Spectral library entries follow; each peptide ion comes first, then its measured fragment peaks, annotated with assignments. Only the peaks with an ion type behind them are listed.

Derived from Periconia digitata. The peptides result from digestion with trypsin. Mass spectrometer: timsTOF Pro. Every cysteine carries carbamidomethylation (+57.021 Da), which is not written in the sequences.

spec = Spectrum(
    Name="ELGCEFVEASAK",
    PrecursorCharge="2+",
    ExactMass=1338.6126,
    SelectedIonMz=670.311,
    data=[
    (215.1380, 66, "a2"),
    (225.1210, 43, "b2-H2O"),
    (305.1760, 53, "y3"),
    (376.2110, 84, "y4"),
    (487.2510, 47, "y5-H2O"),
    (494.1690, 28, "GCEF internal"),
    (505.2530, 280, "y5"),
    (520.7390, 35, "y9^2"),
    (540.7360, 54, "y10-NH3^2"),
    (571.2180, 172, "b5-H2O"),
    (586.3140, 24, "y6-H2O"),
    (604.3240, 462, "y6"),
    (661.3120, 126, "precursor-H2O^2"),
    (661.8070, 194, "precursor-NH3^2"),
    (718.2810, 196, "b6-H2O"),
    (751.3930, 813, "y7"),
    (817.3460, 104, "b7-H2O"),
    (880.4360, 742, "y8"),
    (946.3860, 26, "b8-H2O"),
    (1040.4670, 123, "y9"),
    (1079.4790, 34, "y10-H2O"),
    (1097.4890, 999, "y10")
]
)
Chance of being right: 99%

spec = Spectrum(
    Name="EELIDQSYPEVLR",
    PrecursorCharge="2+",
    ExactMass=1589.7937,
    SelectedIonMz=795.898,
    data=[
    (372.1710, 62, "b3"),
    (439.2530, 113, "PEVL internal"),
    (600.2830, 82, "b5"),
    (613.3650, 192, "y5"),
    (728.3520, 71, "b6"),
    (786.8890, 86, "precursor-H2O^2"),
    (815.3710, 61, "b7"),
    (863.4590, 267, "y7"),
    (960.4230, 97, "b8-H2O"),
    (991.5040, 128, "y8"),
    (1106.5300, 637, "y9"),
    (1219.6260, 138, "y10"),
    (1315.6899, 166, "y11-NH3"),
    (1590.7841, 999, "precursor")
]
)
Chance of being right: 99%

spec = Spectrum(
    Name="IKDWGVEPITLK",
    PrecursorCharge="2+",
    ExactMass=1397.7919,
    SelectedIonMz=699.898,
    data=[
    (339.2040, 18, "b3-H2O"),
    (357.2110, 20, "b3"),
    (543.2860, 26, "b4"),
    (571.3750, 28, "y5"),
    (799.4810, 13, "y7"),
    (856.5070, 96, "y8"),
    (1038.5510, 11, "b9"),
    (1042.5770, 182, "y9"),
    (1157.6169, 79, "y10"),
    (1285.7061, 115, "y11"),
    (1398.7780, 999, "precursor")
]
)
Chance of being right: 99%